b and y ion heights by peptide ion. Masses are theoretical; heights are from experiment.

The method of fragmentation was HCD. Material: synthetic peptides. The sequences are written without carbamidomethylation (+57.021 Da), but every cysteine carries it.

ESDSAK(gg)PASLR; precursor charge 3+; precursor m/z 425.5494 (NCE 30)
175.119 / 6.0 (y1)
217.082 / 1.0 (b2)
272.166 / 24.0 (y5++)
288.203 / 2.0 (y2)
375.235 / 13.0 (y3)
393.235 / 4.0 (y6++)
446.272 / 20.0 (y4)
490.178 / 2.0 (b5)
543.325 / 100.0 (y5)

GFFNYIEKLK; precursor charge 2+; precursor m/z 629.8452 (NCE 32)
147.113 / 8.0 (y1)
205.097 / 30.0 (b2)
260.197 / 8.0 (y2)
352.166 / 43.0 (b3)
454.266 / 3.0 (y7++)
527.800 / 5.0 (y8++)
601.334 / 1.0 (y9++)
793.482 / 3.0 (y6)
907.525 / 100.0 (y7)
999.493 / 1.0 (b8)
1054.593 / 40.0 (y8)

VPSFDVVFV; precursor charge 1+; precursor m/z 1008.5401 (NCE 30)
197.128 / 7.0 (b2)
265.155 / 2.0 (y2)
284.160 / 7.0 (b3)
431.229 / 4.0 (b4)
546.256 / 100.0 (b5)
645.324 / 79.0 (b6)
744.393 / 26.0 (b7)
891.461 / 6.0 (b8)
909.472 / 3.0 (y8)

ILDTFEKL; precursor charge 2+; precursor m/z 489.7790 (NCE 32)
132.102 / 18.0 (y1)
227.175 / 32.0 (b2)
260.197 / 67.0 (y2)
342.202 / 8.0 (b3)
389.239 / 25.0 (y3)
536.308 / 15.0 (y4)
637.356 / 33.0 (y5)
752.383 / 100.0 (y6)
847.456 / 11.0 (b7)
865.467 / 70.0 (y7)

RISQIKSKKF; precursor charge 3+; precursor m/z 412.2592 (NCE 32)
166.086 / 46.0 (y1)
270.192 / 11.0 (b2)
294.181 / 33.0 (y2)
357.224 / 37.0 (b3)
407.251 / 13.0 (b7++)
422.276 / 6.0 (y3)
471.298 / 23.0 (b8++)
485.283 / 100.0 (b4)
509.308 / 21.0 (y4)
535.346 / 18.0 (b9++)
598.367 / 27.0 (b5)
637.403 / 21.0 (y5)
726.462 / 29.0 (b6)
813.494 / 7.0 (b7)
941.589 / 11.0 (b8)

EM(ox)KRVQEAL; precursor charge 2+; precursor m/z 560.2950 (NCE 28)
132.102 / 24.0 (y1)
203.139 / 24.0 (y2)
277.085 / 8.0 (b2)
332.182 / 8.0 (y3)
394.708 / 8.0 (b6++)
459.229 / 32.0 (b7++)
460.240 / 4.0 (y4)
494.748 / 100.0 (b8++)
495.774 / 28.0 (y8++)
561.281 / 8.0 (b4)
660.350 / 12.0 (b5)
715.410 / 16.0 (y6)
788.408 / 24.0 (b6)
843.505 / 36.0 (y7)
917.451 / 20.0 (b7)
988.488 / 16.0 (b8)

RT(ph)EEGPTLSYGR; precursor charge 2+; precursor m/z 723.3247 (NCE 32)
175.119 / 39.0 (y1)
232.140 / 13.0 (y2)
338.122 / 67.0 (b2)
395.204 / 13.0 (y3)
467.165 / 5.0 (b3)
482.236 / 23.0 (y4)
526.226 / 3.0 (b9++)
595.320 / 8.0 (y5)
596.208 / 37.0 (b4)
653.229 / 12.0 (b5)
793.420 / 29.0 (y7)
850.442 / 100.0 (y8)
964.414 / 10.0 (b8)
979.484 / 50.0 (y9)
1051.446 / 5.0 (b9)
1108.527 / 86.0 (y10)
1271.530 / 14.0 (b11)

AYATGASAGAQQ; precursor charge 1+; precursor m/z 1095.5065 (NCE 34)
147.076 / 57.8 (y1)
235.108 / 86.7 (b2)
275.135 / 100.0 (y2)
306.145 / 60.0 (b3)
346.172 / 26.7 (y3)
403.194 / 24.4 (y4)
407.193 / 26.7 (b4)
464.214 / 44.4 (b5)
474.231 / 31.1 (y5)
535.251 / 31.1 (b6)
561.263 / 66.7 (y6)
622.283 / 28.9 (b7)
689.321 / 15.6 (y8)
693.320 / 13.3 (b8)
750.342 / 24.4 (b9)
790.369 / 8.9 (y9)
821.379 / 13.3 (b10)

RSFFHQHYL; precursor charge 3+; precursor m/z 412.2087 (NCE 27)
132.102 / 14.0 (y1)
244.140 / 3.0 (b2)
295.165 / 27.0 (y2)
338.172 / 10.0 (b5++)
349.174 / 7.0 (y5++)
391.209 / 24.0 (b3)
402.201 / 32.0 (b6++)
422.709 / 2.0 (y6++)
432.224 / 8.0 (y3)
470.730 / 100.0 (b7++)
538.277 / 53.0 (b4)
552.262 / 15.0 (b8++)
560.283 / 6.0 (y4)
675.336 / 23.0 (b5)
697.342 / 7.0 (y5)
803.395 / 64.0 (b6)
940.454 / 2.0 (b7)

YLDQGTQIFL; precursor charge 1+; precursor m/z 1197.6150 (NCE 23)
520.240 / 3.0 (b4)
520.313 / 4.0 (y4)
577.262 / 3.0 (b5)
621.361 / 1.0 (y5)
806.368 / 33.0 (b7)
919.452 / 100.0 (b8)
921.468 / 7.0 (y8)
1066.520 / 45.0 (b9)

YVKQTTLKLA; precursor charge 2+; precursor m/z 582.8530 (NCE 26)
203.139 / 32.0 (y2)
263.139 / 31.0 (b2)
331.234 / 17.0 (y3)
391.234 / 5.0 (b3)
444.318 / 5.0 (y4)
451.787 / 65.0 (y8++)
481.787 / 29.0 (b8++)
501.321 / 14.0 (y9++)
519.293 / 12.0 (b4)
538.329 / 100.0 (b9++)
545.366 / 7.0 (y5)
620.340 / 6.0 (b5)
646.413 / 14.0 (y6)
721.388 / 6.0 (b6)
774.472 / 20.0 (y7)
834.472 / 43.0 (b7)
902.567 / 50.0 (y8)
962.567 / 24.0 (b8)
1001.635 / 3.0 (y9)